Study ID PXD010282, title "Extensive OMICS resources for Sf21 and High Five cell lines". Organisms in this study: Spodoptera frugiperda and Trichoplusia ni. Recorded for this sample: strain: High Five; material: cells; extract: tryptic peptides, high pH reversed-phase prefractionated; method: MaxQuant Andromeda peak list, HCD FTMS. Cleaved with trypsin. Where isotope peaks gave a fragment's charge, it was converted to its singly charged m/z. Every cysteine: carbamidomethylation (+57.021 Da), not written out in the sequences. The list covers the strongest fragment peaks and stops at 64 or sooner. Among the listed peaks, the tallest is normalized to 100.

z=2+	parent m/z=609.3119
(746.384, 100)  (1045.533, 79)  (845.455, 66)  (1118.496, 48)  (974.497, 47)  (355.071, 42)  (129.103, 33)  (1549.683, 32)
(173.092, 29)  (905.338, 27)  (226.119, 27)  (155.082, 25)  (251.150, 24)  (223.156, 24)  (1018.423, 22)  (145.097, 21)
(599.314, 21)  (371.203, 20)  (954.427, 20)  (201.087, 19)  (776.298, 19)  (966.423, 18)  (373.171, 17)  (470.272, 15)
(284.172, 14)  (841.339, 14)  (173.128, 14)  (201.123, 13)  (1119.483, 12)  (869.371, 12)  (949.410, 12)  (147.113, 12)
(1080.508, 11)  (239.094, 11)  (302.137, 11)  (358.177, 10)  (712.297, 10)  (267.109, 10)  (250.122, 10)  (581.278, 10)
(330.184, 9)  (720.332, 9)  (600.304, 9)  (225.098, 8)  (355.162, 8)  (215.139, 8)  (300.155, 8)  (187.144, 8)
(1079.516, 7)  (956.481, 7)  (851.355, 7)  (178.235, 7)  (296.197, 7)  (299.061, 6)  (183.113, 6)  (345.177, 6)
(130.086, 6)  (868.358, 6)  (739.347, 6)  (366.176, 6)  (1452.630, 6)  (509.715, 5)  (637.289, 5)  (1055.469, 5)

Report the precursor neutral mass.
By the relation M = (m/z − 1.00728) × 2, M is 1216.609 Da.

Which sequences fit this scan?
ATAEVFEVSHK
Estimated confidence: confident
Alternatives: nothing close

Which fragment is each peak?
| m/z | ion |
|---|---|
| 129.103 | y1-H2O |
| 130.086 | y1-NH3 |
| 145.097 | a2 |
| 147.113 | y1 |
| 155.082 | b2-H2O |
| 173.092 | b2 |
| 201.087 | int AE |
| 225.098 | int SH |
| 226.119 | b3-H2O |
| 284.172 | y2 |
| 300.155 | int AEV |
| 302.137 | int TAE |
| 345.177 | a4 |
| 355.162 | b4-H2O |
| 371.203 | y3 |
| 373.171 | b4 |
| 470.272 | y4 |
| 599.314 | y5 |
| 600.304 | parent-H2O++ |
| 746.384 | y6 |
| 845.455 | y7 |
| 956.481 | y8-H2O |
| 974.497 | y8 |
| 1045.533 | y9 |

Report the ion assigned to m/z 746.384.
The ion y6 accounts for m/z 746.384: the last 6 residues (FEVSHK), charge 1+.